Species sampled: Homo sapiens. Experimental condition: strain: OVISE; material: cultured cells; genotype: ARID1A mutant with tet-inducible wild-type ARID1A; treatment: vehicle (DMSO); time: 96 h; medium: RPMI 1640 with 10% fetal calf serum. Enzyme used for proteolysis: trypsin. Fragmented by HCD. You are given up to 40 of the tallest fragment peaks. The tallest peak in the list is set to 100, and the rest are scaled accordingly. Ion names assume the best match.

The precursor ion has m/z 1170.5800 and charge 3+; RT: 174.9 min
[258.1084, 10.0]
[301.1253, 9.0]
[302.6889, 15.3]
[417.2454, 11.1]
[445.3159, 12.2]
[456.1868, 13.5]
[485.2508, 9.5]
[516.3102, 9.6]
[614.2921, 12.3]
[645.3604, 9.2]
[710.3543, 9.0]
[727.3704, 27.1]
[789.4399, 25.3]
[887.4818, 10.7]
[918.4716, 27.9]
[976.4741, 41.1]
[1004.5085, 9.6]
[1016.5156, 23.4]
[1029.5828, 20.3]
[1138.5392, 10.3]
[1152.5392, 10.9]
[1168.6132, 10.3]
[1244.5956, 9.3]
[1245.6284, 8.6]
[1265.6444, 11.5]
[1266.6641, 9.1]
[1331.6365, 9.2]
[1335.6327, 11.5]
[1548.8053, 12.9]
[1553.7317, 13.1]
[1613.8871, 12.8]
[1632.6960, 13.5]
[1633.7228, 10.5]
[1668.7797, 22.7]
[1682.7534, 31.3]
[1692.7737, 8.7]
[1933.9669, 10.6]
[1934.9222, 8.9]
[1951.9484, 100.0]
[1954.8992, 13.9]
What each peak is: 445.3159 is y4, 789.4399 is y7, 918.4716 is y8, 1265.6444 is y11, 1553.7317 is y13, 1668.7797 is y14, 1951.9484 is y17, 976.4741 is y17++, 1335.6327 is y23++, 727.3704 is b6, 1331.6365 is b11, 1933.9669 is y17-H2O, 1934.9222 is y17-NH3, 710.3543 is b6-NH3, 258.1084 is internal-Q[Deamidated]Q, 301.1253 is internal-WN, 485.2508 is internal-LWNA
Matches:
1. ILWNAEIYQ[Deamidated]QAQVPSVDC[Carbamidomethyl]QSFLETNEGLKK	35%
2. ILWNAEIYQQ[Deamidated]AQVPSVDC[Carbamidomethyl]QSFLETNEGLKK	30%
3. ILWNAEIYQQAQ[Deamidated]VPSVDC[Carbamidomethyl]QSFLETNEGLKK	15%
The peaks do not settle the modification site.
Protein: Trimethyllysine dioxygenase, mitochondrial (TMLHE, Q9NVH6) | Position in protein: 150-179 | Protein's organism: Homo sapiens | Observed mass: 3508.718 Da